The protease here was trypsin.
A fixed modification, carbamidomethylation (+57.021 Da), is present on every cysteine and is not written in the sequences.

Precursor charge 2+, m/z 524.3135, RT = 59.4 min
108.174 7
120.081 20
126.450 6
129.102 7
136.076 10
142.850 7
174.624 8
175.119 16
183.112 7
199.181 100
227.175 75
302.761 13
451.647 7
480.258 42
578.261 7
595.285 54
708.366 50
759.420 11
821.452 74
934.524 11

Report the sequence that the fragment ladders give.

The precursor sits at m/z 524.3135 with charge 2+, so the neutral mass is 1046.612 Da.

y series, C-terminal end first, starting from the mass of water plus a proton (19.018):
y1 175.119: +156.101 = R
y? 480.258: +305.139 = an unassigned stretch
y? 595.285: +115.027 = D
y? 708.366: +113.081 = L/I
y? 821.452: +113.086 = L/I
y? 934.524: +113.072 = L/I
Taking the last y ion from MH+ leaves 113.10 = L/I

These steps get as far as LLLLD<gap 305.139>R, leaving the gaps open. L = Leu or Ile.

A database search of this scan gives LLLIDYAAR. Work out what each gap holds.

305.139: YAA, 305.138 by calculation
Whole peptide: calculated 1046.612 Da, measured 1046.612.

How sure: very high
Ions assigned:
y1	175.119
y4	480.258
y5	595.285
y6	708.366
y7	821.452
y8	934.524
b2	227.175
y5-NH3	578.261
a2	199.181
imm Y	136.076